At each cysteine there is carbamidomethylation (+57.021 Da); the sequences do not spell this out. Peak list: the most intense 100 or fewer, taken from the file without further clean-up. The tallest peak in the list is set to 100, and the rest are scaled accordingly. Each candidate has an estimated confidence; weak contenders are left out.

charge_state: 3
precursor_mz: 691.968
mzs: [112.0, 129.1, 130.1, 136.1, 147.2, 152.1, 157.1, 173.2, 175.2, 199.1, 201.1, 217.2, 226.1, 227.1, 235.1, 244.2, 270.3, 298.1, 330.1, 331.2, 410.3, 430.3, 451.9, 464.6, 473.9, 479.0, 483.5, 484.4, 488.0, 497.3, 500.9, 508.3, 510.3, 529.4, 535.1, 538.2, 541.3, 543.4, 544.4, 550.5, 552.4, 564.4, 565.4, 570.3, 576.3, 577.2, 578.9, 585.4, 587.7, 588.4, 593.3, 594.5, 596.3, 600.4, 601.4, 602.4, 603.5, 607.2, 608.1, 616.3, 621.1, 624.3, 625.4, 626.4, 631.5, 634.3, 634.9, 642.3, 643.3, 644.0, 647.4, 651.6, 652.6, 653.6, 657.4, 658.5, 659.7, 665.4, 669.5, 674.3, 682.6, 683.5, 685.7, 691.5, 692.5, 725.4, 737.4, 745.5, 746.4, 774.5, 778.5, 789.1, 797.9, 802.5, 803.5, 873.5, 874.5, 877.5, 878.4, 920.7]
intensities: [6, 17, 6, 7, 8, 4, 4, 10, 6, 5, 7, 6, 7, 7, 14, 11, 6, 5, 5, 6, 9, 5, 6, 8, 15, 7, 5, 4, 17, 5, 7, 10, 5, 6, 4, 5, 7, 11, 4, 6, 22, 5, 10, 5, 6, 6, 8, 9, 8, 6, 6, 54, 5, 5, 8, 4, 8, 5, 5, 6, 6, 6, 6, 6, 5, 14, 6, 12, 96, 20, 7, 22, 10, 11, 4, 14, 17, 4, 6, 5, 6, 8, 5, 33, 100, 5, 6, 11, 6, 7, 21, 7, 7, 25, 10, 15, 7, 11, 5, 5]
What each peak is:
y1 147.2
y4 430.3
y5^2+ 244.2
y7 601.4
y8 658.5
y9 745.5
y10 802.5
y11 873.5
y14^2+ 634.3
b2 235.1
y1-H2O 129.1
b2-H2O 217.2
b10-H3PO4 877.5
b11-H3PO4^2+ 488.0
b12-H3PO4^2+ 552.4
b14-H3PO4^2+ 616.3
y7 isotope 602.4
y9 isotope 746.4
y10 isotope 803.5
y11 isotope 874.5
b10-H3PO4 isotope 878.4
Sequence: HPGGGESDAS(+79.97)PEAGSGGGGVALK [high] or HPGGGES(+79.97)DASPEAGSGGGGVALK [very low]
Elemental formula: C81H129N26O36P
Calculated mass: 2072.8800 Da
Matched intensity: 22%
Backbone bonds with an ion: 10 of 22
Source protein: Large neutral amino acids transporter small subunit 2 (SLC7A8, Q9UHI5)
Organism: Homo sapiens
Precursor neutral mass: 2072.882 Da

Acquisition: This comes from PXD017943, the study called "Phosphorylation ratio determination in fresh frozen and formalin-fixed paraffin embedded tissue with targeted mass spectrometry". The biological source of the sample is Homo sapiens. Recorded for this sample: material: fresh frozen brain tissue; clinical group: normal brain. The mass spectrometer used for acquisition was Orbitrap Fusion Lumos. Fragment m/z values are accurate only to about 0.5.